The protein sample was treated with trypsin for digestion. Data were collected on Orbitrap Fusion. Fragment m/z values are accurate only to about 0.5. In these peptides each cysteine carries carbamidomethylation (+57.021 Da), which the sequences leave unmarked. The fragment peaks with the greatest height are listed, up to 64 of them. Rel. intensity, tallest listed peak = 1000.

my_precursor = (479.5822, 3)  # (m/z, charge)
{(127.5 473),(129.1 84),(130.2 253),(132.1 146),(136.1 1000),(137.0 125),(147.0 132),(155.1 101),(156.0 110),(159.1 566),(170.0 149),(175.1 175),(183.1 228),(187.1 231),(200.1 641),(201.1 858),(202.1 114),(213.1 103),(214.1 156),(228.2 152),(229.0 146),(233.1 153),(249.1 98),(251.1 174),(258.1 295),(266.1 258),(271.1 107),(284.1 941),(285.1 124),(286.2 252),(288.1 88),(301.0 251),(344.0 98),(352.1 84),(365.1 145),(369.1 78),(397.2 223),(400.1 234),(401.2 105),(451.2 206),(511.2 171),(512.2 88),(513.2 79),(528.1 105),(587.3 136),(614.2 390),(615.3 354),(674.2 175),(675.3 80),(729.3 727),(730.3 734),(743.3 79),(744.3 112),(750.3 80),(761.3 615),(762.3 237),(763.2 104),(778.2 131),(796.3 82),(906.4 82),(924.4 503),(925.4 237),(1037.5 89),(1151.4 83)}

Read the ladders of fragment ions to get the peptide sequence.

For precursor m/z 479.5822 and charge 3+: neutral mass 1435.725 Da.

The y series goes from the C-terminus, and its starting value is water plus a proton (19.018):
y1 147.0: +128.0 = K/Q
y2 284.1: +137.1 = H
y3 397.2: +113.1 = L/I
y4 511.2: +114.0 = N
y5 674.2: +163.0 = Y
y6 761.3: +87.1 = S
y7 924.4: +163.1 = Y
y8 1037.5: +113.1 = L/I
y9 1151.4: +113.9 = N
Step from the final y ion to the whole peptide (MH+): 285.3 = a gap that may be E + R, or V + W (this step gives no order)

From the N-terminus, the b series, with one proton (1.007) as its origin:
b2 286.2: +285.2 = a gap that may be E + R, or V + W (this step gives no order)
b3 400.1: +113.9 = N
b4 513.2: +113.1 = L/I

So far the sequence reads <gap 285.2>NLYSYNLH(K/Q), with masses in place of the unread parts. L = Leu or Ile.

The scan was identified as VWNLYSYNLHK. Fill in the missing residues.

- VW: calculated 285.148, observed 285.2
Whole peptide: calculated 1435.725 Da, measured 1435.725.

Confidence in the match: 0.99
Fragment annotation:
m/z 136.1: imm(Y)
m/z 147.0: y1
m/z 159.1: imm(W)
m/z 258.1: a2
m/z 266.1: y2-H2O
m/z 284.1: y2
m/z 286.2: b2
m/z 397.2: y3
m/z 400.1: b3
m/z 511.2: y4
m/z 513.2: b4
m/z 674.2: y5
m/z 675.3: y5 isotope
m/z 743.3: y6-H2O
m/z 744.3: y6-NH3
m/z 761.3: y6
m/z 762.3: y6 isotope
m/z 906.4: y7-H2O
m/z 924.4: y7
m/z 925.4: y7 isotope
m/z 1037.5: y8
m/z 1151.4: y9